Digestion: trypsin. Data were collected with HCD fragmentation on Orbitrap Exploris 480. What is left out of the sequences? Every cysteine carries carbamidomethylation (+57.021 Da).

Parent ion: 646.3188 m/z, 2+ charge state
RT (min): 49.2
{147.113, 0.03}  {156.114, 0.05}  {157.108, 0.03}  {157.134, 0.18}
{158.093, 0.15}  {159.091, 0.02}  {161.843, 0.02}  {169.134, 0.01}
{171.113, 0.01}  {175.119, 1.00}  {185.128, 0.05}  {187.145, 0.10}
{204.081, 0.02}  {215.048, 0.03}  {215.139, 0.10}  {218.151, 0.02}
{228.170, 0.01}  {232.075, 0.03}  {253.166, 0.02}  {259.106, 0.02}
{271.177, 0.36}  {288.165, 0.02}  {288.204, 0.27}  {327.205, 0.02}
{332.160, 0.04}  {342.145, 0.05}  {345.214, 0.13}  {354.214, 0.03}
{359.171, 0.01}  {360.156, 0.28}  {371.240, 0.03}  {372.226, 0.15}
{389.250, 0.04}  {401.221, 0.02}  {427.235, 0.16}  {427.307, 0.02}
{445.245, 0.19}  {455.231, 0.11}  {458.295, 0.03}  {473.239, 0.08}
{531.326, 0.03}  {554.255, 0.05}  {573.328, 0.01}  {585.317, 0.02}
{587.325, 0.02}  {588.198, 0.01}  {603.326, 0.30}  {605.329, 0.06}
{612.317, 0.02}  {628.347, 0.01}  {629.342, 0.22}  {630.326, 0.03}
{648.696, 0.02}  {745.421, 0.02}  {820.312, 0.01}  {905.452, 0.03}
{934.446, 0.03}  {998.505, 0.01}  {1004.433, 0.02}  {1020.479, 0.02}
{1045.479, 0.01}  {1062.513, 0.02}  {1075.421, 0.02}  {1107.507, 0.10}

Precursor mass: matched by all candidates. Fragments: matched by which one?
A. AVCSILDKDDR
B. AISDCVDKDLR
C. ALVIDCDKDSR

Answer: B (AISDCVDKDLR). Matches among the b and y ions: 2 for A, 10 for B and 4 for C.

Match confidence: confident
Peak assignments: y1 at 175.119; y2 at 288.204; y4 at 531.326; y6 at 745.421; y7 at 905.452; y8 at 1020.479; y9 at 1107.507; y9²⁺ at 554.255; b2 at 185.128; b9 at 1004.433; y1-H2O at 157.108; y1-NH3 at 158.093; y2-NH3 at 271.177; y5-H2O at 628.347; a2 at 157.134